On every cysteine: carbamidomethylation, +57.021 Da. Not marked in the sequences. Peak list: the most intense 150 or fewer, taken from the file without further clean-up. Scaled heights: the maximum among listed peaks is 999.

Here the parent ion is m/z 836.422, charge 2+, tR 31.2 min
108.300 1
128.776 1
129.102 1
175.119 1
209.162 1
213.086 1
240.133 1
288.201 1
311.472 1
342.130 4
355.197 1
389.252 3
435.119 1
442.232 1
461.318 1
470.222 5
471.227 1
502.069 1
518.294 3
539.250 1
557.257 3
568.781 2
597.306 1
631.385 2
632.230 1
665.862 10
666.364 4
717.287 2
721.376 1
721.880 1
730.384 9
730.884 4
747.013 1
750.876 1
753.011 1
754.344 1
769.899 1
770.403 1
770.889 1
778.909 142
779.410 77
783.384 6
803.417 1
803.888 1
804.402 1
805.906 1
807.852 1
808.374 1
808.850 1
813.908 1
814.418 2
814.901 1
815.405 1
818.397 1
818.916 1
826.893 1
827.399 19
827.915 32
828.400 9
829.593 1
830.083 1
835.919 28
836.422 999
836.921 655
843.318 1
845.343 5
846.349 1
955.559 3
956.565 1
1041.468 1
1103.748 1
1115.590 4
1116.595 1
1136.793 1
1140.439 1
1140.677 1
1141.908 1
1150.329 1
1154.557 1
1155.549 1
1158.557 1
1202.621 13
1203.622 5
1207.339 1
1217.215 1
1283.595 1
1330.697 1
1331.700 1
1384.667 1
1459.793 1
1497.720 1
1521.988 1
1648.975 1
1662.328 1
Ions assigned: 175.12 y1 +R, 288.20 y2 +L, 389.25 y3 +T, 518.29 y4 +E, 631.39 y5 +L, 955.56 y8 +QPV, 1115.59 y9 +C, 1202.62 y10 +S, 665.86 y11++ +K, 730.38 y12++ +E, 778.91 y13++ +P, 213.09 b2 +DP, 342.13 b3 +E, 470.22 b4 +K, 557.26 b5 +S, 717.29 b6 +C, 845.34 b7 +Q, 1041.47 b9 +PV, 1154.56 b10 +L, 1283.60 b11 +E, 1497.72 b13 +TL, 721.38 y12-H2O++, 769.90 y13-H2O++, 539.25 b5-H2O, 442.23 a4, 827.92 p-NH3++, 836.42 p++, 355.20 internal PEK, 471.23 b4 M+1, 666.36 y11++ M+1, 721.88 y12-H2O++ M+1, 730.88 y12++ M+1, 770.40 y13-H2O++ M+1, 779.41 y13++ M+1, 836.92 p++ M+1, 846.35 b7 M+1, 956.57 y8 M+1, 1116.60 y9 M+1, 1203.62 y10 M+1
Candidate peptides:
- DPEKSCQPVLETLR 99%
Chemical formula: C70H118N20O25S
Theoretical neutral mass: 1670.8298 Da
Intensity explained: 95%

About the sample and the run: Sample details: run type: standard. Precursors were fragmented using HCD. No biological sample was used; the peptides were synthesised.